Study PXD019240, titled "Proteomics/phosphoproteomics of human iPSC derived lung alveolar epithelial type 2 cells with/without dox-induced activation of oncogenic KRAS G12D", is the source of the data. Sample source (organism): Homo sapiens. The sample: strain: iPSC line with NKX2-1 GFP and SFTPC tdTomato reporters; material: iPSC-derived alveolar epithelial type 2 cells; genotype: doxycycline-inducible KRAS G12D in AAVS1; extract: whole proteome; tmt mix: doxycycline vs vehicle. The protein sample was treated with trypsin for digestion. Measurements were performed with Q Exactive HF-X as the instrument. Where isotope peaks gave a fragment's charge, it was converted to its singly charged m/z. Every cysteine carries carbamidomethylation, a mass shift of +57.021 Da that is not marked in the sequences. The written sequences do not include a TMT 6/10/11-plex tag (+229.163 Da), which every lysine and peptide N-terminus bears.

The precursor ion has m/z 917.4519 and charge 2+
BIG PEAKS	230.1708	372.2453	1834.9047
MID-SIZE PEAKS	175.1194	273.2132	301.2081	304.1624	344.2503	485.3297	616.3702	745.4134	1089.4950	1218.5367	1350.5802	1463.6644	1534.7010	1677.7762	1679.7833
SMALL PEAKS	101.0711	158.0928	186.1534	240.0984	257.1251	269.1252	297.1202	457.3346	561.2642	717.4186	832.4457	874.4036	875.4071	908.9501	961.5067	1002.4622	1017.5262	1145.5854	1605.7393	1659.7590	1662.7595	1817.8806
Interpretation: AALMESQGQQQEER
Confidence in the match: 99%
Modified residues: only the fixed ones
Theoretical neutral mass: 1832.8890 Da
Error: +0.2 ppm
Share of listed intensity explained: 59%
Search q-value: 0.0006
Protein: Nuclear mitotic apparatus protein 1 (NUMA1, Q14980)
Organism: Homo sapiens
Fragment ions:
175.1194,y1
304.1624,y2
561.2642,y4
874.4036,y7
1002.4622,y8
1089.4950,y9
1218.5367,y10
301.2081,b1
372.2453,b2
485.3297,b3
616.3702,b4
745.4134,b5
832.4457,b6
1017.5262,b8
1145.5854,b9
158.0928,y1-17
273.2132,a1
344.2503,a2
457.3346,a3
717.4186,a5
257.1251,internal QQ
101.0711,immonium Q
230.1708,tag ion